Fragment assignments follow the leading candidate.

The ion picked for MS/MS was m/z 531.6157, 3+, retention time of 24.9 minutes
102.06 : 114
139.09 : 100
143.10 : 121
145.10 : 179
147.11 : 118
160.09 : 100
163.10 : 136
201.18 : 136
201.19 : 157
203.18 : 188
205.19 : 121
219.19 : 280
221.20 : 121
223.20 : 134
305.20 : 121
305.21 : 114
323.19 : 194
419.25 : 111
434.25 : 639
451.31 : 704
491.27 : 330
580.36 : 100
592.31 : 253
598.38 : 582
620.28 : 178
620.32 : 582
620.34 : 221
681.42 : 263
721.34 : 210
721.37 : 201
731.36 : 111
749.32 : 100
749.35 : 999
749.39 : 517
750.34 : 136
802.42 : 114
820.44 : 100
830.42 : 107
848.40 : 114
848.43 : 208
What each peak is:
451.31  y(1)
598.38  y(2)
434.25  b(1)
491.27  b(2)
620.32  b(3)
749.35  b(4)
848.43  b(5)
681.42  y(3)-CH4SO
731.36  b(4)-H2O
830.42  b(5)-H2O
592.31  a(3)
305.21  whole tag
Possible peptides: {"[+304.2054]-EGEEVM[+15.9949]FK[+304.2054]": "99%"}
Formula: C56[13C]14H113N15[15N]2O22S | Calculated mass: 1591.8377 Da | Precursor error: -7.8 ppm | Matched intensity: 53% | Cleavages seen: 7 of 7 | Organism: Felis catus | Order taken from the database: none

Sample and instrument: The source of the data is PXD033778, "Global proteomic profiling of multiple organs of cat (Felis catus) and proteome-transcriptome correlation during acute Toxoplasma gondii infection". The sample derives from Felis catus. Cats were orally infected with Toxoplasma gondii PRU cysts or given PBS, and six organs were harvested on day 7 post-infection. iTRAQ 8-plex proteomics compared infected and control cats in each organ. Experimental condition: time: 7 days post-infection. Proteins were digested with trypsin. The instrument used was TripleTOF 5600.